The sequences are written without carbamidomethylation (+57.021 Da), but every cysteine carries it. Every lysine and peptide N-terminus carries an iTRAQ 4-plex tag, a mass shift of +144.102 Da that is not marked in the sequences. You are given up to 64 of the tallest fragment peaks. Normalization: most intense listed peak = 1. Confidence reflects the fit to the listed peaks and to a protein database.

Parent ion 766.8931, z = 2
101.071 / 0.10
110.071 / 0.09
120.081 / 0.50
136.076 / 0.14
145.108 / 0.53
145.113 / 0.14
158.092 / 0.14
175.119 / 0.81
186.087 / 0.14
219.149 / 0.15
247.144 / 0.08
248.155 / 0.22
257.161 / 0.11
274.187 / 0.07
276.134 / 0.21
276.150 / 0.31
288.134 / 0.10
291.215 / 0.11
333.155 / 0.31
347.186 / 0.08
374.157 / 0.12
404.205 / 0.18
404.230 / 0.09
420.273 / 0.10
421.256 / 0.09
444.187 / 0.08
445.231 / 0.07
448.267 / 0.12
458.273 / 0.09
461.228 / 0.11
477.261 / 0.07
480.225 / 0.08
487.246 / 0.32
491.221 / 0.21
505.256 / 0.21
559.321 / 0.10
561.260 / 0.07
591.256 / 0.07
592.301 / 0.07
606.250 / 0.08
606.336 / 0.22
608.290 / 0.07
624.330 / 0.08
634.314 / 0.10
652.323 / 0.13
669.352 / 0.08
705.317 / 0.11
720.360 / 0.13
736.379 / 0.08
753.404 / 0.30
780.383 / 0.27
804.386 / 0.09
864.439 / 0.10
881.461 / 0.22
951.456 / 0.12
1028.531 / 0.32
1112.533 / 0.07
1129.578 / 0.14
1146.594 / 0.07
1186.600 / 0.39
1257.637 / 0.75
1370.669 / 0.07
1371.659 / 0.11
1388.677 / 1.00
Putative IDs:
1) MAGTFQFGQFVR (0.99)
Formula: C68[13C]3H105N18[15N]O17S; Calculated monoisotopic mass: 1531.7728 Da; Error: -0.7 ppm; Intensity explained: 68%; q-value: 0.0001; Source protein: Ovochymase-2 (Ovch2, Q7M761); Protein positions: 148-159; Organism: Mus musculus; Precursor neutral mass: 1531.772 Da; Residues whose order the peaks leave open: G8-Q9
Annotated peaks: 175.119 -> y1 +R | 274.187 -> y2 +V | 421.256 -> y3 +F | 606.336 -> y5 +GQ | 753.404 -> y6 +F | 881.461 -> y7 +Q | 1028.531 -> y8 +F | 1129.578 -> y9 +T | 1186.600 -> y10 +G | 1257.637 -> y11 +A | 276.150 -> b1 +M | 347.186 -> b2 +A | 404.205 -> b3 +G | 505.256 -> b4 +T | 652.323 -> b5 +F | 780.383 -> b6 +Q | 1112.533 -> b9 +FGQ | 158.092 -> y1-NH3 | 257.161 -> y2-NH3 | 404.230 -> y3-NH3 | 736.379 -> y6-NH3 | 864.439 -> y7-NH3 | 487.246 -> b4-H2O | 634.314 -> b5-H2O | 248.155 -> a1 | 477.261 -> a4 | 624.330 -> a5 | 186.087 -> int. GQ | 219.149 -> int. FV-CO | 247.144 -> int. FV | 276.134 -> int. FQ | 333.155 -> int. QFG | 480.225 -> int. FQFG | 101.071 -> immonium Q | 120.081 -> immonium F | 145.108 -> intact tag

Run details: The analysed material came from Mus musculus. Recorded for this sample: material: sperm; itraq mix: Cmtm4 knockout and wild type. Digestion protease: trypsin. The instrument used was Q Exactive.